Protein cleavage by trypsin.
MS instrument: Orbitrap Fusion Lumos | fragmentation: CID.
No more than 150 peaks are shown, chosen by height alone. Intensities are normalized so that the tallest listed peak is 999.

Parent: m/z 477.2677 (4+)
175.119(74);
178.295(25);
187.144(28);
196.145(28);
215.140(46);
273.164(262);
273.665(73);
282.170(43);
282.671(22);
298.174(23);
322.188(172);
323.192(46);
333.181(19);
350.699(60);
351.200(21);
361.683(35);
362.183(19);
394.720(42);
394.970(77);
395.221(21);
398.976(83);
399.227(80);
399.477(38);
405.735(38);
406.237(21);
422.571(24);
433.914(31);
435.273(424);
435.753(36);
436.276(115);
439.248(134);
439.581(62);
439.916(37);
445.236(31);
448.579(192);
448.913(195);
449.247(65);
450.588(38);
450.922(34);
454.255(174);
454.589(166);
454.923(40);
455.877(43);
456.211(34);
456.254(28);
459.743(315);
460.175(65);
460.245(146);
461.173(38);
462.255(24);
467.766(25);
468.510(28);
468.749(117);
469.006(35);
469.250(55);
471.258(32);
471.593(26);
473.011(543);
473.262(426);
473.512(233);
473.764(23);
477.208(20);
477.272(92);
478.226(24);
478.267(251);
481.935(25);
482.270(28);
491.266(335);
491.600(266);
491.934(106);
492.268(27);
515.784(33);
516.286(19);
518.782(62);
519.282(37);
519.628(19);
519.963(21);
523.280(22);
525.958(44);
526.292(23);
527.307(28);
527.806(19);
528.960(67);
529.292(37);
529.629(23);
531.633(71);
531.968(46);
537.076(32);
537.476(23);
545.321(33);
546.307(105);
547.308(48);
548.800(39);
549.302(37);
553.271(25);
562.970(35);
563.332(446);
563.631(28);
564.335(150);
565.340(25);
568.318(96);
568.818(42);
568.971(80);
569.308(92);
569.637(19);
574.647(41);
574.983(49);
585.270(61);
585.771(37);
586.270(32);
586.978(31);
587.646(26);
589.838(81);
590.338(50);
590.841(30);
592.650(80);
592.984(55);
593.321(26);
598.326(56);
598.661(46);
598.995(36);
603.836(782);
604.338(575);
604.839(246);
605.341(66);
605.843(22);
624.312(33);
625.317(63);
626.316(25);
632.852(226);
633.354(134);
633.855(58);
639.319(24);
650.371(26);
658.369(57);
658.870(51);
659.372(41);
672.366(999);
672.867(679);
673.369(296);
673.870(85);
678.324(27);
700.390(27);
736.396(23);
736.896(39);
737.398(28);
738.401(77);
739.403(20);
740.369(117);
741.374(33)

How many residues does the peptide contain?
16 residues.

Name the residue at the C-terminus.
R, arginine.

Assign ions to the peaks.
y1 175.12
y2 322.19
y3 435.27
y4 563.33
y4^2 282.17
y5 700.39
y5^2 350.70
y7^2 435.75
y9^2 548.80
y11^3 450.59
y13^3 531.63
y13^4 398.98
y14^3 574.65
y15^3 598.33
b7^2 405.74
b9^2 518.78
b10^2 568.32
b11^2 603.84
b12^2 672.37
b12^3 448.58
b13^2 736.40
b13^3 491.27
b14^3 528.96
y4-H2O 545.32
y4-NH3 546.31
p-NH3^4 473.01
y4^2 iso1 282.67
y2 iso1 323.19
y5^2 iso1 351.20
y13^4 iso1 399.23
y13^4 iso2 399.48
b7^2 iso1 406.24
y3 iso1 436.28
b12^3 iso1 448.91
b12^3 iso2 449.25
y11^3 iso1 450.92
p-NH3^4 iso1 473.26
p-NH3^4 iso2 473.51
p-NH3^4 iso3 473.76
b13^3 iso1 491.60
b13^3 iso2 491.93
b13^3 iso3 492.27
b9^2 iso1 519.28
b14^3 iso1 529.29
b14^3 iso2 529.63
y13^3 iso1 531.97
y4-NH3 iso1 547.31
y9^2 iso1 549.30
y4 iso1 564.34
y4 iso2 565.34
b10^2 iso1 568.82
y14^3 iso1 574.98
y15^3 iso1 598.66
y15^3 iso2 599.00
b11^2 iso1 604.34
b11^2 iso2 604.84
b11^2 iso3 605.34
b12^2 iso1 672.87
b12^2 iso2 673.37
b12^2 iso3 673.87
b13^2 iso1 736.90
b13^2 iso2 737.40

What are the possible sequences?
LAESRPRPEVAHQLFR
Match confidence: 99%